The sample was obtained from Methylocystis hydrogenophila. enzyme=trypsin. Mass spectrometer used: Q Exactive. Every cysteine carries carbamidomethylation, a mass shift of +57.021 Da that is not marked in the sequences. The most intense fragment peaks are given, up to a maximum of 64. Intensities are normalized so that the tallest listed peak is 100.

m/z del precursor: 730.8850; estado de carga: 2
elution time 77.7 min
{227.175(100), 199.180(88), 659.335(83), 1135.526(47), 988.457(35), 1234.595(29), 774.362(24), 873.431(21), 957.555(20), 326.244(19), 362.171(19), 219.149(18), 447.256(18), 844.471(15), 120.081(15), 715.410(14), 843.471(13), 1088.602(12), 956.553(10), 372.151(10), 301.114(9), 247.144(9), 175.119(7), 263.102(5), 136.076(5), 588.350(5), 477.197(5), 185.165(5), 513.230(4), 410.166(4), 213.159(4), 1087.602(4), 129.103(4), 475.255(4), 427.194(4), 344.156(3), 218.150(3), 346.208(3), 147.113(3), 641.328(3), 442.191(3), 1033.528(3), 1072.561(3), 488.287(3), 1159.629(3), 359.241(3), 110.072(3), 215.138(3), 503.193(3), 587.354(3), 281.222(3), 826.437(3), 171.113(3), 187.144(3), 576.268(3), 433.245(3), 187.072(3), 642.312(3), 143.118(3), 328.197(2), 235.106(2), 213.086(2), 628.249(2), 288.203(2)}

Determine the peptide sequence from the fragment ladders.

The precursor at m/z 730.8850 with charge 2+ has a neutral mass of 1459.755 Da.

Series: y; read from: C-terminus; start: water plus a proton (19.018):
y1 147.113: +128.095 = K
y2 218.150: +71.037 = A
y3 346.208: +128.058 = Q
y4 447.256: +101.048 = T
y6 659.335: +212.079 = a mass that would fit D + P
y7 774.362: +115.027 = D
y8 873.431: +99.069 = V
y9 988.457: +115.026 = D
y10 1135.526: +147.069 = F
y11 1234.595: +99.069 = V
Beyond the last y ion, up to the whole peptide (MH+): 226.17 = a mass that would fit L/I + L/I

Start at 1.007 (a proton) and follow the b series from the N-terminus:
b2 227.175: +226.168 = a mass that would fit L/I + L/I
b3 326.244: +99.069 = V

Together the steps give [226.168]VFDVD[212.079]TQAK, with each open stretch written as its mass.

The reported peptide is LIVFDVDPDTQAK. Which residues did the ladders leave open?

226.168 Da is LI, whose residues add up to 226.168.
212.079 Da is PD, whose residues add up to 212.080.
The peptide's calculated mass is 1459.756 Da.

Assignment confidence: 99%
Explained peaks:
ion	m/z
y1 +K	147.113
y2 +A	218.150
y3 +Q	346.208
y4 +T	447.256
y6 +PD	659.335
y7 +D	774.362
y8 +V	873.431
y9 +D	988.457
y10 +F	1135.526
y11 +V	1234.595
b2 +LI	227.175
b3 +V	326.244
y1-H2O	129.103
y3-H2O	328.197
y6-H2O	641.328
y6-NH3	642.312
a2	199.180
internal-IV-CO	185.165
internal-DP	213.086
internal-IV	213.159
internal-VF-CO	219.149
internal-FD-CO	235.106
internal-VF	247.144
internal-FD	263.102
internal-VFD	362.171
internal-PDTQ	442.191
internal-IVFD	475.255
internal-FDVD	477.197
internal-PDTQA	513.230
imm(F)	120.081